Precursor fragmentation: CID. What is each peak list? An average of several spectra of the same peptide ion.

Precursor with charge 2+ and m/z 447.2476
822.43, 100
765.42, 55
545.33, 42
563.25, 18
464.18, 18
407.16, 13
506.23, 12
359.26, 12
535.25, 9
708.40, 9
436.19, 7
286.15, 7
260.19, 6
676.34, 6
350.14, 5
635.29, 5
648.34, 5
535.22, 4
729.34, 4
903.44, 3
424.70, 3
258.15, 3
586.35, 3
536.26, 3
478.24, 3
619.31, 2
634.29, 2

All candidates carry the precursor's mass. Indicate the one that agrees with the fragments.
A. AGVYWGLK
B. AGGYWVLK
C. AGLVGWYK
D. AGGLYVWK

Final answer: B, AGGYWVLK.

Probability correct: 99%
Fragment annotation: 260.19 is y2, 359.26 is y3, 545.33 is y4, 708.40 is y5, 765.42 is y6, 822.43 is y7, 535.22 is b5, 634.29 is b6, 258.15 is int. WV-28, 286.15 is int. WV, 350.14 is int. YW, 407.16 is int. GYW, 464.18 is int. GGYW, 506.23 is int. GYWV